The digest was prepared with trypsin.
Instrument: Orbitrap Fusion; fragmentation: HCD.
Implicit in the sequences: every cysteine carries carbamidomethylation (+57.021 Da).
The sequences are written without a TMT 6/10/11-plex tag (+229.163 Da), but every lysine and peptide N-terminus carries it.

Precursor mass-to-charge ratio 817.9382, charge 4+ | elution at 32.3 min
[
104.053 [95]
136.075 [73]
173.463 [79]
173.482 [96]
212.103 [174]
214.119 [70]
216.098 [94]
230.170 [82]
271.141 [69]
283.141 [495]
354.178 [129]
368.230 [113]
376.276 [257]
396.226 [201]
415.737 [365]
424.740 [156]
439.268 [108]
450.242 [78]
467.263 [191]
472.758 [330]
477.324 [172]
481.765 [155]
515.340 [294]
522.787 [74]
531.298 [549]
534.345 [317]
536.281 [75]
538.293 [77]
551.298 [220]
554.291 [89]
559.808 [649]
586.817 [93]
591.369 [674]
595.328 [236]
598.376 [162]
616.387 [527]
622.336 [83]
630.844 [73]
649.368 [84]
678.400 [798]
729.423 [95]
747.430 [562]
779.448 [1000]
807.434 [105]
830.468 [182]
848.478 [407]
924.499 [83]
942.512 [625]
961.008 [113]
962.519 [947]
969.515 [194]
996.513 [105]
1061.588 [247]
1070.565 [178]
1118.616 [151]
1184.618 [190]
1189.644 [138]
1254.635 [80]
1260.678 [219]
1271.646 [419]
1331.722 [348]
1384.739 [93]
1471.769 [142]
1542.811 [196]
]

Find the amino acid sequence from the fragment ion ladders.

The precursor, m/z 817.9382 with charge state 4+, has neutral mass 3267.724 Da.

y ladder (C-terminus first), start = water + proton (19.018):
y1 376.276: +357.258 = K(+229.16)
y2 477.324: +101.048 = T
y3 534.345: +57.021 = G
y4 591.369: +57.024 = G
y5 678.400: +87.031 = S
y6 779.448: +101.048 = T
y7 942.512: +163.064 = Y
y8 1070.565: +128.053 = Q
y9 1184.618: +114.053 = N
y10 1271.646: +87.028 = S
y11 1384.739: +113.093 = L/I
y12 1471.769: +87.030 = S
Delta (MH+ - last y): 1796.96 = a gap (residues unknown)

b series from the N-terminal end, starting value H+ (1.007):
b? 515.340: +514.333 = a gap (residues unknown)
b? 616.387: +101.047 = T
b? 747.430: +131.043 = M
b? 848.478: +101.048 = T
b? 962.519: +114.041 = N
b? 1061.588: +99.069 = V
b? 1118.616: +57.028 = G
b? 1189.644: +71.028 = A
b? 1260.678: +71.034 = A
b? 1331.722: +71.044 = A
b? 1542.811: +211.089 = a gap that may be N + P (this step gives no order)

Given the precursor mass, the b ion at 1542.811 and the y ion at 1471.769 break bonds that are 255.16 apart: a gap that may be R + V (this step gives no order)

Reading, N- to C-terminus: [gap 514.333]TMTNVGAAA[gap 211.089][gap 255.16]SLSNQYTSGGTK (unresolved stretches are given as masses). Leu and Ile weigh the same, so both are written L.

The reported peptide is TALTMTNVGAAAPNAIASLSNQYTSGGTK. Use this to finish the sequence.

Gap 514.333 -> (+229.16)-TAL (514.332)
Gap 211.089 -> PN (211.096)
Gap 255.16 -> AIA (255.158)
Total: 3267.717 Da calculated, 3267.724 Da from the precursor.

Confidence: very high, 99%
Peak assignments:
mz,ion
376.276,y1 +K
477.324,y2 +T
534.345,y3 +G
591.369,y4 +G
678.400,y5 +S
779.448,y6 +T
942.512,y7 +Y
1070.565,y8 +Q
1184.618,y9 +N
1271.646,y10 +S
1384.739,y11 +L
1471.769,y12 +S
969.515,y17^2+
515.340,b3 +TAL
616.387,b4 +T
747.430,b5 +M
848.478,b6 +T
962.519,b7 +N
1061.588,b8 +V
1118.616,b9 +G
1189.644,b10 +A
1260.678,b11 +A
1331.722,b12 +A
1542.811,b14 +PN
924.499,y7-H2O
961.008,y17-NH3^2+
996.513,y18-NH3^2+
598.376,b4-H2O
729.423,b5-H2O
830.468,b6-H2O
212.103,PN internal
214.119,NV internal
216.098,TN internal
271.141,NVG internal
283.141,APN internal
354.178,AAPN internal
396.226,PNAI internal
467.263,PNAIA internal
554.291,PNAIAS internal
104.053,Imm-M
136.075,Imm-Y
230.170,cleaved tag